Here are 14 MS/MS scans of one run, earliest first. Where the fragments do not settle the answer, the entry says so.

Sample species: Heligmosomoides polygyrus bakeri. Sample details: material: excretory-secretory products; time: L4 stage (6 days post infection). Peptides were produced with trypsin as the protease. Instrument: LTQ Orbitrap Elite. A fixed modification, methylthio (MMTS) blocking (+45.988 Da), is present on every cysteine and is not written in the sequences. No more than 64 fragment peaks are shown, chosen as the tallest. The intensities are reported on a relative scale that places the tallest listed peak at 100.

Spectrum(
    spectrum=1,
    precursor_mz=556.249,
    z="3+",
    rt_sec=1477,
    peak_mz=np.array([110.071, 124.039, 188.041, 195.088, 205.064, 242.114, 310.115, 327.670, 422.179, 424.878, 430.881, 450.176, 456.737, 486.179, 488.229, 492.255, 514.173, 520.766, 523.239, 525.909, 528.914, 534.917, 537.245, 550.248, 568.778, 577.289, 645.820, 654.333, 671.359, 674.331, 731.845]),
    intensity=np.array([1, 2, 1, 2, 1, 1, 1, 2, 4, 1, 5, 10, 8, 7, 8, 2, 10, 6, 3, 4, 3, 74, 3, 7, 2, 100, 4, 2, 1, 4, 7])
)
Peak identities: 110.071 [imm(H)]; 195.088 [internal-GH]; 205.064 [b2]; 242.114 [internal-P(ox)GA]; 310.115 [internal-DGH]; 327.670 [y6-NH3 2+]; 450.176 [b5-CH4SO]; 456.737 [y9 2+]; 486.179 [a5]; 488.229 [y15 3+]; 492.255 [y10 2+]; 514.173 [b5]; 520.766 [y11 2+]; 534.917 [prec-CH4SO 3+]; 537.245 [y16 3+]; 550.248 [prec-H2O 3+]; 568.778 [y12-NH3 2+]; 577.289 [y12 2+]; 645.820 [y13 2+]; 654.333 [y6-NH3]; 671.359 [y6]; 674.331 [y14 2+]; 731.845 [y15 2+]
Interpretation: GM(ox)DGHP(ox)GAP(ox)GAP(ox)GRP(ox)GR 75%

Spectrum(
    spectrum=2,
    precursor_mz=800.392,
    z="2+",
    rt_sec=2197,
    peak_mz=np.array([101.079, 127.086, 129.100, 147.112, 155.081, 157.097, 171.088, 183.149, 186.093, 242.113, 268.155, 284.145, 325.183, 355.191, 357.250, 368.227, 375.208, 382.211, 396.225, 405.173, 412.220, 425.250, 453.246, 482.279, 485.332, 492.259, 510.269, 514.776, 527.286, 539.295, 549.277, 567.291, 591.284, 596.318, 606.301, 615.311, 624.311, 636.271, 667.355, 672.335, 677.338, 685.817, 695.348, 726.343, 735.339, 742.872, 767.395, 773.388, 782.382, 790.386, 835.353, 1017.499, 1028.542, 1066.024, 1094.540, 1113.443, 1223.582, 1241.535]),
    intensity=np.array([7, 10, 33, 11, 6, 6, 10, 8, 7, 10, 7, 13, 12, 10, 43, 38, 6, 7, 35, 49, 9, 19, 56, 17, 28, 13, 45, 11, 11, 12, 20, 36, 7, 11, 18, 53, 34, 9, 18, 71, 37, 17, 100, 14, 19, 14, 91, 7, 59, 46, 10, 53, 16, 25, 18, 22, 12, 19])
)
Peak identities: 147.112 [y1]; 357.250 [y3]; 375.208 [b3]; 527.286 [b5-CH4SO]; 591.284 [b5]; 685.817 [y11 2+]; 726.343 [b12 2+]; 735.339 [y12 2+]; 767.395 [prec-CH4SO 2+]; 790.386 [prec-H2O 2+]; 835.353 [b7]; 1113.443 [b9]; 1223.582 [y10]; 1241.535 [b10]
Interpretation: KVM(ox)TDEDYDKPLK isolated at M+2 90%
Molecular formula: C69H112N16O25S; Protein match: UBX domain-containing protein (HPBE_LOCUS5587, A0A183FG48); Residues whose order the peaks leave open: T4-D5, E6-D7, Y8-D9, P11-L12

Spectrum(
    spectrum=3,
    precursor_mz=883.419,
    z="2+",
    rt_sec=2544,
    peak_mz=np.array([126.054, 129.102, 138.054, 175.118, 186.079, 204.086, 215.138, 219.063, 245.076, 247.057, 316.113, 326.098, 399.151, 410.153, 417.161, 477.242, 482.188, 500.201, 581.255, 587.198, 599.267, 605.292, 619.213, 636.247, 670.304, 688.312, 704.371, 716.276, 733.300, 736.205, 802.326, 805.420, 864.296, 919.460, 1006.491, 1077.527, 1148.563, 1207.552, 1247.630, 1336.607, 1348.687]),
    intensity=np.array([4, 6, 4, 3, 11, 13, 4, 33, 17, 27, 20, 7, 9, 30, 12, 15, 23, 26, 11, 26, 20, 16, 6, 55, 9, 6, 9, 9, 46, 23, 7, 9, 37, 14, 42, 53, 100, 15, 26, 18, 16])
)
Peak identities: 175.118 [y1]; 245.076 [b2]; 316.113 [b3]; 399.151 [b4-H2O]; 417.161 [b4]; 477.242 [y4]; 500.201 [b5-H2O]; 599.267 [b6-H2O]; 670.304 [b7-H2O]; 688.312 [b7]; 704.371 [y6]; 805.420 [y7]; 919.460 [y8]; 1006.491 [y9]; 1077.527 [y10]; 1148.563 [y11]; 1247.630 [y12]; 1348.687 [y13]
Interpretation: DEATTVAASNTVQSTNR isolated at M+1 99%
Molecular formula: C69H117N23O31; Protein match: Venom allergen/ancylostoma secreted protein-like 17 (G4XWY5); Residues whose order the peaks leave open: D1-E2, V12-Q13, S14-N16

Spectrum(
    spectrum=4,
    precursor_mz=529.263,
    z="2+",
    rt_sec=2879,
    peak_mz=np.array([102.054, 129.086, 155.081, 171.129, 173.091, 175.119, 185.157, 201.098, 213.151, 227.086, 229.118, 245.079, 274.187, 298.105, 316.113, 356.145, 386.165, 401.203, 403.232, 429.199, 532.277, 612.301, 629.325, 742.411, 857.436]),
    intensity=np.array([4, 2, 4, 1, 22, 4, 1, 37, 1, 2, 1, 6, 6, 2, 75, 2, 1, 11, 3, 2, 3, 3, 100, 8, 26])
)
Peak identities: 102.054 [imm(E)]; 173.091 [a2]; 175.119 [y1]; 229.118 [internal-DI]; 245.079 [internal-ED]; 274.187 [y2]; 298.105 [b3-H2O]; 316.113 [b3]; 356.145 [internal-PQ(deam)E]; 401.203 [a4]; 403.232 [y3]; 429.199 [b4]; 532.277 [y4]; 612.301 [y5-NH3]; 629.325 [y5]; 742.411 [y6]; 857.436 [y7]
Interpretation: AEDIPQ(deam)EVR 99%
Molecular formula: C44H72N12O18; Residues whose order the peaks leave open: A1-E2

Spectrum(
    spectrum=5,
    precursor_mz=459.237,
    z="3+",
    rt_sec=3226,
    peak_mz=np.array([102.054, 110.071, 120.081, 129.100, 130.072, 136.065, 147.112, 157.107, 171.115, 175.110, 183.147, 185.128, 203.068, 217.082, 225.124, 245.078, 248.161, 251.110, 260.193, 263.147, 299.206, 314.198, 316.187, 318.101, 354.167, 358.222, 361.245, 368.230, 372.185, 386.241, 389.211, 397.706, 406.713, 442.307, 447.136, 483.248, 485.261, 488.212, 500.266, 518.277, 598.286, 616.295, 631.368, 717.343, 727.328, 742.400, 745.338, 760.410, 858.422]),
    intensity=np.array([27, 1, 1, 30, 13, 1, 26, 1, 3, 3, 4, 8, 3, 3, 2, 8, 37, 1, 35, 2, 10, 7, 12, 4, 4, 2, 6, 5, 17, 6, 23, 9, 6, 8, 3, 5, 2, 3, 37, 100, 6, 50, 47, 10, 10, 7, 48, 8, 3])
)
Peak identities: 102.054 [imm(E)]; 147.112 [y1]; 203.068 [internal-SD]; 217.082 [internal-DE-CO]; 245.078 [internal-DE]; 299.206 [b3]; 316.187 [y5 2+]; 368.230 [b4-H2O]; 386.241 [b4]; 447.136 [internal-SDDE]; 485.261 [internal-IEEL]; 598.286 [b6-H2O]; 616.295 [b6]; 631.368 [y5]; 717.343 [a7]; 727.328 [b7-H2O]; 742.400 [y6-H2O]; 745.338 [b7]; 760.410 [y6]; 858.422 [b8]
Interpretation: KVASDDEIEELK 99%
Molecular formula: C58H98N14O24; Protein match: F-BAR domain-containing protein (HPBE_LOCUS9834, A0A3P7ZEG5); Residues whose order the peaks leave open: K1-A3, E9-L11

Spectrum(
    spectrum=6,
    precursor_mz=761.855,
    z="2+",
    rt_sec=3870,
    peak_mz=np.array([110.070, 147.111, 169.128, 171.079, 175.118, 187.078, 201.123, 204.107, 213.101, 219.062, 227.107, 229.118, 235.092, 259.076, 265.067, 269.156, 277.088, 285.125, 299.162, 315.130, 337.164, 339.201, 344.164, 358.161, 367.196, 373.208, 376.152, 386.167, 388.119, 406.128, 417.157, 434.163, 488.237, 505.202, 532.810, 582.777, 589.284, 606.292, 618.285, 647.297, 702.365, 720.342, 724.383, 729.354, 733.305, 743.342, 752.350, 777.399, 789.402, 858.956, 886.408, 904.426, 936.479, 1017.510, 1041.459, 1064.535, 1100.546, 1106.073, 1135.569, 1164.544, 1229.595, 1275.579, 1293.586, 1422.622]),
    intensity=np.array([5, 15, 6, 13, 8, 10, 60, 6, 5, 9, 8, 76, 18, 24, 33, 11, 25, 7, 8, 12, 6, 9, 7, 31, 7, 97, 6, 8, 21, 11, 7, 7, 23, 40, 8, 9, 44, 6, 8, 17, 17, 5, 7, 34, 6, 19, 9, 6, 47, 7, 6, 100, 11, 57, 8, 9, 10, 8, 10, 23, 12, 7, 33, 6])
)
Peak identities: 147.111 [y1]; 201.123 [a2]; 229.118 [b2]; 259.076 [internal-EM(ox)-H2O]; 277.088 [internal-EM(ox)]; 358.161 [b3]; 373.208 [y3]; 376.152 [internal-M(ox)ID]; 388.119 [internal-EEM(ox)-H2O]; 406.128 [internal-EEM(ox)]; 488.237 [y4]; 582.777 [y10 2+]; 589.284 [y5]; 618.285 [b5]; 647.297 [y11 2+]; 702.365 [y6]; 729.354 [prec-CH4SO 2+]; 733.305 [b6]; 752.350 [prec-H2O 2+]; 789.402 [y7]; 886.408 [y8-H2O]; 904.426 [y8]; 1017.510 [y9]; 1100.546 [y10-CH4SO]; 1164.544 [y10]; 1229.595 [y11-CH4SO]; 1275.579 [y11-H2O]; 1293.586 [y11]; 1422.622 [y12]
Interpretation: VEEM(ox)IDSITDPEK isolated at M+1 99%
Molecular formula: C63H104N14O27S; Protein match: F-BAR domain-containing protein (HPBE_LOCUS9834, A0A3P7ZEG5); Residues whose order the peaks leave open: P11-E12

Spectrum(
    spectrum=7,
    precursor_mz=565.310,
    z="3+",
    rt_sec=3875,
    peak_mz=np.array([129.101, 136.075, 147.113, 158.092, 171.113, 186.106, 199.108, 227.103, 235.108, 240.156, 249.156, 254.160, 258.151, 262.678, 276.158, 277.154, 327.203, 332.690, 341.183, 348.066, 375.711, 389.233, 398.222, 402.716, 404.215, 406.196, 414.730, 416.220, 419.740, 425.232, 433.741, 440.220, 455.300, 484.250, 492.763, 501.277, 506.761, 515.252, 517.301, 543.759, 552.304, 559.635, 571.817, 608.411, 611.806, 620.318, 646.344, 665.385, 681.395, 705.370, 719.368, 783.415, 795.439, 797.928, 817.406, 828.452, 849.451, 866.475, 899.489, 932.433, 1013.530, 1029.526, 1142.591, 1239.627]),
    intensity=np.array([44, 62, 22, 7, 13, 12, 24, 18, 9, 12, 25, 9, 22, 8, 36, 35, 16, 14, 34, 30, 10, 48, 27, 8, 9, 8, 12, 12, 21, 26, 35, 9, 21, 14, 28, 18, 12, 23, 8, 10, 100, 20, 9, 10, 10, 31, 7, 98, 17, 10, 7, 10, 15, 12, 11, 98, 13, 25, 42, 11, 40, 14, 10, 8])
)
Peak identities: 129.101 [a2]; 147.113 [y1]; 404.215 [y4]; 515.252 [y10 2+]; 517.301 [y5]; 543.759 [y11 2+]; 559.635 [prec-NH3 3+]; 608.411 [b6]; 646.344 [y6]; 705.370 [y14 2+]; 797.928 [y16 2+]; 817.406 [y8]; 932.433 [y9]
Interpretation: VGKPLLGPDGNEIDAAK 90%
Molecular formula: C74H124N20O25; Protein match: Thioredoxin domain-containing protein (HPBE_LOCUS18691, A0A183G9Q9); Residues whose order the peaks leave open: G2-K3, P4-L6, G10-N11, D14-A16

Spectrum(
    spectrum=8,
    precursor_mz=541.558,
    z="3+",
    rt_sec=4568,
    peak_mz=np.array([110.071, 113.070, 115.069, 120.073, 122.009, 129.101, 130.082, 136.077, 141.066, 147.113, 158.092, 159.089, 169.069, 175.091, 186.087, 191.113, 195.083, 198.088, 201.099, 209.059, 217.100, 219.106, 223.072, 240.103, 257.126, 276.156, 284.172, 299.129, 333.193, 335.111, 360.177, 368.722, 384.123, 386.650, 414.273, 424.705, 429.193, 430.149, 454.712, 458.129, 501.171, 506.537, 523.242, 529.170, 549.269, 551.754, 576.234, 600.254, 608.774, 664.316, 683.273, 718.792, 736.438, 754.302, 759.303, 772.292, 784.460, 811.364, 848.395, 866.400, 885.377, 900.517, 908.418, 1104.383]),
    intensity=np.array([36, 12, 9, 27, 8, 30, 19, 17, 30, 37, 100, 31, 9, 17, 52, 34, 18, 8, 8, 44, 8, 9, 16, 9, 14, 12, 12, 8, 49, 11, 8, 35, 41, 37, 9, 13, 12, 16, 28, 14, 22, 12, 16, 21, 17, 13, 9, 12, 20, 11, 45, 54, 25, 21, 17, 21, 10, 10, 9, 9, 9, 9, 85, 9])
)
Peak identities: 110.071 [imm(H)]; 147.113 [y1]; 158.092 [a2]; 186.087 [b2]; 257.126 [b3]; 333.193 [y2]; 454.712 [y7 2+]; 458.129 [internal-CNGH]; 523.242 [y8 2+]; 549.269 [y4]; 551.754 [y9 2+]; 576.234 [internal-PFDSE]; 608.774 [y10 2+]; 683.273 [y11 2+]; 718.792 [y12 2+]; 811.364 [y6]; 908.418 [y7]
Interpretation: NAACNGHPFDSEWK isolated at M+1 99%
Molecular formula: C69H96N20O22S2; Protein match: CVNH domain-containing protein (HPBE_LOCUS6989, A0A3P7X8M9); Residues whose order the peaks leave open: N1-A2, F9-D10, S11-E12

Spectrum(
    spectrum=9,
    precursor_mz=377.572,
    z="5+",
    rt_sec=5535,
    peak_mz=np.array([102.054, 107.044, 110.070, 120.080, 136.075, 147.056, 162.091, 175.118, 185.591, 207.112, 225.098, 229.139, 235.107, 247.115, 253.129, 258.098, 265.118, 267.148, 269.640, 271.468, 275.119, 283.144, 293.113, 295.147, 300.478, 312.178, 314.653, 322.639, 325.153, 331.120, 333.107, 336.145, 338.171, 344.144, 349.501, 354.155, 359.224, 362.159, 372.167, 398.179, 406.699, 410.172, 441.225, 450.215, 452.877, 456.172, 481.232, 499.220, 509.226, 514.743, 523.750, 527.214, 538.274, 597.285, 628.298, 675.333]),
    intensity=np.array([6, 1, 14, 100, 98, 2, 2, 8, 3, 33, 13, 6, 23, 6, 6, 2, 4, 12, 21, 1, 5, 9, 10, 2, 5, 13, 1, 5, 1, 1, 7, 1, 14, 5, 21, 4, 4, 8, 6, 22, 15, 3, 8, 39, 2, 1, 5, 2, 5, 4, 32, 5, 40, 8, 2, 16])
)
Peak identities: 102.054 [imm(E)]; 110.070 [imm(H)]; 120.080 [imm(F)]; 136.075 [imm(Y)]; 175.118 [y1]; 207.112 [a2]; 225.098 [internal-SH]; 235.107 [b2]; 265.118 [internal-YE-CO]; 269.640 [y4 2+]; 271.468 [y6 3+]; 293.113 [internal-YE]; 295.147 [y2-NH3]; 300.478 [y7 3+]; 312.178 [y2]; 338.171 [y5 2+]; 344.144 [internal-SHH-H2O]; 349.501 [y8 3+]; 354.155 [internal-FSH-H2O]; 362.159 [internal-SHH]; 372.167 [internal-FSH]; 406.699 [y6 2+]; 441.225 [y3]; 450.215 [y7 2+]; 452.877 [y10 3+]; 499.220 [a4]; 509.226 [internal-FSHH]; 514.743 [y8-H2O 2+]; 523.750 [y8 2+]; 527.214 [b4]; 538.274 [y4]; 597.285 [y9 2+]; 675.333 [y5]
Interpretation: SFYEYFFSHHPEHR isolated at M+1 99%
Molecular formula: C90H111N23O23; Protein match: Myoglobin-1 (myb-1, G3C8V8); Residues whose order the peaks leave open: S1-F2, Y3-E4

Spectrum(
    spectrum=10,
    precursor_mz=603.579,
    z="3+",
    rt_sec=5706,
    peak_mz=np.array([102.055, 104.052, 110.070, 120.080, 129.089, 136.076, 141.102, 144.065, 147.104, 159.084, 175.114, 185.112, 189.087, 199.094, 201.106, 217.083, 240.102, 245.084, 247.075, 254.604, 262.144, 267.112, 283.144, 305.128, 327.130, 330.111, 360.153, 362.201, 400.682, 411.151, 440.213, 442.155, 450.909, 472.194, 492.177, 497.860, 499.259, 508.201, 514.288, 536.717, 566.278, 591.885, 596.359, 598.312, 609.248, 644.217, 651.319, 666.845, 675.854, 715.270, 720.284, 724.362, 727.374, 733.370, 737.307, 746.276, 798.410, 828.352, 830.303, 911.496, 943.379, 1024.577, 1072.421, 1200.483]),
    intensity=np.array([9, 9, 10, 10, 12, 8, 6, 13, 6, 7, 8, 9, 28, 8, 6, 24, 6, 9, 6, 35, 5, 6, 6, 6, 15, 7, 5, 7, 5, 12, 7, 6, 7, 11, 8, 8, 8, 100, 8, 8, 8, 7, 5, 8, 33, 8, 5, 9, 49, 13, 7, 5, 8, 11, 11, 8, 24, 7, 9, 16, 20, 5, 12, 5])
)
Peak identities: 102.055 [imm(E)]; 110.070 [imm(H)]; 254.604 [y4 2+]; 305.128 [y5 2+]; 360.153 [y6-H2O 2+]; 411.151 [y3]; 472.194 [b7 2+]; 508.201 [y4]; 536.717 [b8 2+]; 566.278 [b4]; 609.248 [y5]; 715.270 [b5]; 720.284 [y6-NH3]; 737.307 [y6]; 746.276 [y12-H2O 2+]; 828.352 [b6]; 943.379 [b7]; 1072.421 [b8]; 1200.483 [b9]
Interpretation: IWHECLDEQTPCSR 99%
Molecular formula: C74H113N21O24S4; Protein match: Transthyretin-like family protein (HPBE_LOCUS7136, A0A183FJF0); Residues whose order the peaks leave open: I1-E4, C12-R14

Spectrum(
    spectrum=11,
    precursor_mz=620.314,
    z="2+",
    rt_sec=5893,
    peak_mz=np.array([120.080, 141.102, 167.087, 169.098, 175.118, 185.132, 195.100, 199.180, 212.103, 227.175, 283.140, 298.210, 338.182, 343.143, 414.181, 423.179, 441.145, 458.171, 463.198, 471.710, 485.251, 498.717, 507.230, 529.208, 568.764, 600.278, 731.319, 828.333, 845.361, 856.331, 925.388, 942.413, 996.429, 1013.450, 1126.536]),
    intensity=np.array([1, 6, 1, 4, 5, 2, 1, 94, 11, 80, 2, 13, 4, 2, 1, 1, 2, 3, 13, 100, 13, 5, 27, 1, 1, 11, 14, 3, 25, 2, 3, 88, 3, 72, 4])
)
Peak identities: nothing assigned
Interpretation: no confident match

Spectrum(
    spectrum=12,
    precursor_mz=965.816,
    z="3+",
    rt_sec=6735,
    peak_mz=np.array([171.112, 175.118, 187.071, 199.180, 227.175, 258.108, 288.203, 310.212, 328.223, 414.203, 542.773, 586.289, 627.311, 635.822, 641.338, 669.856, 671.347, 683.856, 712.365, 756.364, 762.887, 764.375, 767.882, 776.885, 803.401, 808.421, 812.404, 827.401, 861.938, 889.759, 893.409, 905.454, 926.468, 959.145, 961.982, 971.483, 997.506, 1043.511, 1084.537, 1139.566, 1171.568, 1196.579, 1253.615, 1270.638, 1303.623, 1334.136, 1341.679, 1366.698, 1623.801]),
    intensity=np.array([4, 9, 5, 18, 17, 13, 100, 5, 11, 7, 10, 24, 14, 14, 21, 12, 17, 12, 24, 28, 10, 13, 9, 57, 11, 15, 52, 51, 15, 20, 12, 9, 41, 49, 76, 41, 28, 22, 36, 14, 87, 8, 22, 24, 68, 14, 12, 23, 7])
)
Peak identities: 171.112 [internal-GI]; 175.118 [y1]; 187.071 [internal-GE]; 199.180 [a2]; 227.175 [b2]; 258.108 [internal-GEA]; 288.203 [y2]; 310.212 [b3-H2O]; 328.223 [b3]; 414.203 [y7 2+]; 542.773 [y10 2+]; 586.289 [y11 2+]; 627.311 [b12 2+]; 635.822 [y12 2+]; 641.338 [y5]; 671.347 [y13 2+]; 683.856 [b13 2+]; 712.365 [b14 2+]; 756.364 [y6]; 764.375 [y15 2+]; 767.882 [b15-H2O 2+]; 776.885 [b15 2+]; 803.401 [b16-H2O 2+]; 808.421 [b7]; 812.404 [b16 2+]; 827.401 [y7]; 861.938 [b17 2+]; 889.759 [y26 3+]; 905.454 [b18 2+]; 926.468 [y8]; 959.145 [prec-H2O 3+]; 961.982 [y20 2+]; 971.483 [b8]; 997.506 [y9]; 1043.511 [y21 2+]; 1084.537 [y10]; 1139.566 [b10]; 1171.568 [y11]; 1253.615 [b12]; 1270.638 [y12]; 1303.623 [b26 2+]; 1334.136 [y26 2+]; 1341.679 [y13]; 1366.698 [b13]; 1623.801 [b16]
Interpretation: ILTVEDHYPAGGIGEAVSSAVADHTDIR isolated at M+2 99%
Molecular formula: C125H197N35O44; Protein match: transketolase (HPBE_LOCUS24200, A0A183GND1); Residues whose order the peaks leave open: V4-H7, P9-A10, H24-D26

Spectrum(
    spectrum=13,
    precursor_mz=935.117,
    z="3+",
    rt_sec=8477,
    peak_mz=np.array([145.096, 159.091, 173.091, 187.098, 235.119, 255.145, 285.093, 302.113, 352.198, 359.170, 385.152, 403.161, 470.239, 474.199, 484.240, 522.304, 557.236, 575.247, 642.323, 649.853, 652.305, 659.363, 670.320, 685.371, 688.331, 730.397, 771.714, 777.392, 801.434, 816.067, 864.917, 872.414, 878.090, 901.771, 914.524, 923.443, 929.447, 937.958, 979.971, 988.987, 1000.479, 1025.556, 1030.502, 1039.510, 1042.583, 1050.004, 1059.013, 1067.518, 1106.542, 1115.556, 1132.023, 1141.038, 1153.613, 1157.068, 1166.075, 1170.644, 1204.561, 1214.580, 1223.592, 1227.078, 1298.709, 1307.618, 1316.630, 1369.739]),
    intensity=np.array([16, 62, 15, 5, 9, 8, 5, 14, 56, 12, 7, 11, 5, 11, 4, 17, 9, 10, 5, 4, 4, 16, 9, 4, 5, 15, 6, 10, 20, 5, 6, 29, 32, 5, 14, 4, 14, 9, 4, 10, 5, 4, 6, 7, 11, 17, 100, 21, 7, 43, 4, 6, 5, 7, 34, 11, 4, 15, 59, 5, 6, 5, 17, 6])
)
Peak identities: 145.096 [a2]; 159.091 [imm(W)]; 173.091 [b2]; 235.119 [internal-PH]; 255.145 [y2]; 302.113 [internal-WD]; 352.198 [y3]; 359.170 [b3]; 385.152 [internal-WDT-H2O]; 403.161 [internal-WDT]; 474.199 [b4]; 522.304 [y5]; 557.236 [b5-H2O]; 575.247 [b5]; 649.853 [y12 2+]; 659.363 [y6]; 670.320 [b6-H2O]; 685.371 [y13 2+]; 688.331 [b6]; 730.397 [y7]; 801.434 [y8]; 914.524 [y9]; 929.447 [b9]; 937.958 [y17 2+]; 979.971 [y18-NH3 2+]; 1025.556 [y10-NH3]; 1042.583 [y10]; 1050.004 [y20-NH3 2+]; 1106.542 [y21-NH3 2+]; 1153.613 [y11-NH3]; 1157.068 [y22-NH3 2+]; 1170.644 [y11]; 1214.580 [y23-NH3 2+]; 1298.709 [y12]; 1307.618 [y24-NH3 2+]; 1369.739 [y13]
Interpretation: TAWDTLGT(-h2o)TFNDEAQQQLAAHGLPHV 35% / TAWDTLGTT(-h2o)FNDEAQQQLAAHGLPHV 35% / TAWDT(-h2o)LGTTFNDEAQQQLAAHGLPHV 5%
Positional isomers that this scan does not fully resolve.

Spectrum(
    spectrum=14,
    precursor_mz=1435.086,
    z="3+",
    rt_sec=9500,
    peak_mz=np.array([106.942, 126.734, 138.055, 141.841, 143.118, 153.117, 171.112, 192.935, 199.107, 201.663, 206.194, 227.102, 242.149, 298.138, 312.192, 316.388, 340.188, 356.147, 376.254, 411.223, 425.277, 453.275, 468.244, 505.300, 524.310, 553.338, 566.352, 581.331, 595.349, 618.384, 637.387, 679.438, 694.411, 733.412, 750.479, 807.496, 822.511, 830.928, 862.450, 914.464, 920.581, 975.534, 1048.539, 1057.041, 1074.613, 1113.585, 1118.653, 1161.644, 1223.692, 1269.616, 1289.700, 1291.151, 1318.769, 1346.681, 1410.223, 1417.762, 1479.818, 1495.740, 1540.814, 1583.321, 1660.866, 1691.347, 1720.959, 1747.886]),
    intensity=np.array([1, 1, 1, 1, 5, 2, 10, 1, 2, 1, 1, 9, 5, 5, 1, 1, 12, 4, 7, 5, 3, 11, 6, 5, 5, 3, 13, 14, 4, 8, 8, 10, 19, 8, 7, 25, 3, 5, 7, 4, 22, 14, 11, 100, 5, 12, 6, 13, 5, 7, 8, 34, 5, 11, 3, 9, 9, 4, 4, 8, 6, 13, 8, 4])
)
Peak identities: 143.118 [a2]; 171.112 [b2]; 199.107 [internal-PE-CO]; 227.102 [internal-PE]; 242.149 [b3]; 298.138 [internal-APE]; 340.188 [internal-PEI]; 356.147 [internal-PEE]; 376.254 [y3]; 411.223 [internal-APEI]; 453.275 [internal-PEIL]; 468.244 [b5]; 505.300 [y4]; 553.338 [a6]; 581.331 [b6]; 618.384 [y5]; 679.438 [internal-PEILLI]; 694.411 [b7]; 733.412 [y6]; 807.496 [b8]; 830.928 [y14 2+]; 862.450 [y7]; 920.581 [b9]; 975.534 [y8]; 1048.539 [y18-NH3 2+]; 1057.041 [y18 2+]; 1074.613 [y9]; 1113.585 [y19 2+]; 1118.653 [b11-H2O]; 1161.644 [y10]; 1223.692 [b12]; 1289.700 [y11]; 1291.151 [y22 2+]; 1318.769 [b13-H2O]; 1346.681 [y23-NH3 2+]; 1410.223 [y24-H2O 2+]; 1417.762 [y12]; 1583.321 [y27 2+]; 1660.866 [y14]; 1691.347 [y29 2+]; 1720.959 [b16]; 1747.886 [y30 2+]
Interpretation: AVAPEILLISESLQQQPEEIPQNLNEQQSVLEDLETKK isolated at M+2 99%
Molecular formula: C187H310N48O67; Protein match: KASH domain-containing protein (HPBE_LOCUS4197, A0A3P8AH06); Residues whose order the peaks leave open: A1-V2, P4-E5, S10-E11, L13-Q16, P17-E19, P21-L24, N25-E26, T36-K38